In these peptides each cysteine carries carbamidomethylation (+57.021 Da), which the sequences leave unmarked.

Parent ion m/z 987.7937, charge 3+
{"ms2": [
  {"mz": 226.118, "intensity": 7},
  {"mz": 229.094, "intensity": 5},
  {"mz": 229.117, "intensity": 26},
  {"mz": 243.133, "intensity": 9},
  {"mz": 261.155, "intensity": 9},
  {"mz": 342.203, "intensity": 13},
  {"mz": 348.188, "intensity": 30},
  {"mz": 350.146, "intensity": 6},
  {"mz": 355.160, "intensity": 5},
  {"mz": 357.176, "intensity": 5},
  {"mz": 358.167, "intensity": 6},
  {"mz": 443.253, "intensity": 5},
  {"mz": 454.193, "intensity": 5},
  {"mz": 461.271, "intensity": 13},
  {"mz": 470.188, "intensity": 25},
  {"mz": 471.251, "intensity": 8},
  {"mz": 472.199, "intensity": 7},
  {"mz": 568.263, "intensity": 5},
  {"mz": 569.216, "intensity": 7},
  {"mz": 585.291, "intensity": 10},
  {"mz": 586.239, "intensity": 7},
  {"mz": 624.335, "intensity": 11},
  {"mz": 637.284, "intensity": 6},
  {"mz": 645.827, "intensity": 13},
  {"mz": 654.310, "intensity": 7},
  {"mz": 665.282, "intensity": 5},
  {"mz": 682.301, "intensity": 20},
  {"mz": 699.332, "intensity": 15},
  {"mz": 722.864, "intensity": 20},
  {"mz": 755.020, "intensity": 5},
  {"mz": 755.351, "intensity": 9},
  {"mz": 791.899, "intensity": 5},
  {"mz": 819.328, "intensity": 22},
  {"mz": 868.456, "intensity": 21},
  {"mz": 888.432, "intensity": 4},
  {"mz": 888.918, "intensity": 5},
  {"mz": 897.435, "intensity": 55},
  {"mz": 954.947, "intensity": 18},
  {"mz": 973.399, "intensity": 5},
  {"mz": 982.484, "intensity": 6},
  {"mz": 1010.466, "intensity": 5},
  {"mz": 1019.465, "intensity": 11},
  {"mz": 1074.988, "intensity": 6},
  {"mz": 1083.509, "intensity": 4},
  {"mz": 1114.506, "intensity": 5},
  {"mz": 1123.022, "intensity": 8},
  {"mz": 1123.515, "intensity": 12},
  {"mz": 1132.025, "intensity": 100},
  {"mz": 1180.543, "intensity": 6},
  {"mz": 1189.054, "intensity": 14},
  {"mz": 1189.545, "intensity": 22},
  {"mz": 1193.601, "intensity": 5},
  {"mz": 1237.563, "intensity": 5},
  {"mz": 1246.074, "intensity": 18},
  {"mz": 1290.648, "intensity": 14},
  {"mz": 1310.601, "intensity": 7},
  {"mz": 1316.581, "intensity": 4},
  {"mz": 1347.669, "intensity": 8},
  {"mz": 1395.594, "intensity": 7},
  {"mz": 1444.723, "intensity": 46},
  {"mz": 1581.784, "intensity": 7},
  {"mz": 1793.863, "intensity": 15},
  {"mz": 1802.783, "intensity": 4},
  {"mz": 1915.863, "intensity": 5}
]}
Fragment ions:
261.155: y3 +GGK
348.188: y4 +S
461.271: y5 +I
624.335: y6 +Y
868.456: y8 +PF
1193.601: y11 +PNN
1290.648: y12 +P
645.827: y12 2+
1347.669: y13 +G
1444.723: y14 +P
722.864: y14 2+
1581.784: y15 +H
1793.863: y17 +PD
897.435: y17 2+
954.947: y18 2+ +D
1019.465: y19 2+ +E
1132.025: y21 2+ +PQ
1189.054: y22 2+ +N
1246.074: y23 2+ +N
1310.601: y24 2+ +E
229.117: b2 +ID
342.203: b3 +L
585.291: b5 +EN
699.332: b6 +N
888.432: y17-H2O 2+
888.918: y17-NH3 2+
1010.466: y19-H2O 2+
1074.988: y20-NH3 2+
1123.022: y21-H2O 2+
1123.515: y21-NH3 2+
1180.543: y22-NH3 2+
1237.563: y23-NH3 2+
568.263: b5-NH3
682.301: b6-NH3
226.118: PQ internal
229.094: NN internal
243.133: LE internal
350.146: PDH internal
355.160: PQE internal
357.176: LEN internal
470.188: PQED internal
1189.545: y22 2+ isotope
ID: IDLENNPQEDPDHPGPPNNPFYISGGK
P(correct): 0.99
Elemental formula: C130H189N35O45
Theoretical neutral mass: 2960.3577 Da
Error: +0.5 ppm
Matched intensity: 82%
Cleavages seen: 18 of 26
Species: Pseudomonas aeruginosa
Precursor neutral mass: 2960.359 Da

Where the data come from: This one is from Pseudomonas aeruginosa PAO1. Experimental condition: strain: PAO1; material: cell lysate; medium: iron-starvation medium. The digesting enzyme was trypsin. Acquisition was done on Q Exactive.